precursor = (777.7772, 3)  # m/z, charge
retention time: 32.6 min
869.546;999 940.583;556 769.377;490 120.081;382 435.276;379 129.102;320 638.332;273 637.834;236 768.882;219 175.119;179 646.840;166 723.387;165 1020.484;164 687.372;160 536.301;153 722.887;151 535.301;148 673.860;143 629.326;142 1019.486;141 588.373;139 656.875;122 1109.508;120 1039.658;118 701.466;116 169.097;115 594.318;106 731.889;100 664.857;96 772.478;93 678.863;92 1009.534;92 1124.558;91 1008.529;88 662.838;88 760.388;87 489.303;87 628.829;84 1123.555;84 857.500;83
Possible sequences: {"QKARPYLFSNSVAPAIVAASIK": "90%"}
Modifications: none
Formula: C107H175N29O29
Theoretical neutral mass: 2330.3111 Da
Precursor error: -0.5 ppm
Explained intensity: 60%
Backbone bonds with an ion: 6 of 21
Protein: 2-amino-3-ketobutyrate coenzyme A ligase (kbl, B2ULD3)
Taxon: Akkermansia muciniphila
Order not fixed by the main ion series: Q1-L7, F8-S11, P14-I16, A18-K22
Matched peaks:
869.546;999 [y9] 940.583;556 [y10] 769.377;490 [unassigned] 120.081;382 [b2-H2O++] 435.276;379 [y9++] 129.102;320 [y1-H2O] 638.332;273 [b11-NH3++] 637.834;236 [b11-H2O++] 768.882;219 [unassigned] 175.119;179 [unassigned] 646.840;166 [b11++] 723.387;165 [b13-NH3++] 1020.484;164 [unassigned] 687.372;160 [b12-H2O++] 536.301;153 [unassigned] 722.887;151 [b13-H2O++] 535.301;148 [unassigned] 673.860;143 [unassigned] 629.326;142 [unassigned] 1019.486;141 [unassigned] 588.373;139 [y6] 656.875;122 [unassigned] 1109.508;120 [unassigned] 1039.658;118 [y11] 701.466;116 [unassigned] 169.097;115 [int(AP)] 594.318;106 [b10-H2O++] 731.889;100 [b13++] 664.857;96 [unassigned] 772.478;93 [unassigned] 678.863;92 [unassigned] 1009.534;92 [unassigned] 1124.558;91 [unassigned] 1008.529;88 [unassigned] 662.838;88 [unassigned] 760.388;87 [unassigned] 489.303;87 [y5] 628.829;84 [unassigned] 1123.555;84 [unassigned] 857.500;83 [b7]

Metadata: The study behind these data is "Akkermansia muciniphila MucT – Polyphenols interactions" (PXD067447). This one is from Akkermansia muciniphila ATCC BAA-835. Sample details: strain: MucT (ATCC BAA-835); material: cells; medium: basal medium; treatment: vehicle control; time: 12 h. Protein digestion was performed with trypsin. The fragmentation method was HCD, and the measurements were made on Orbitrap Exploris 480.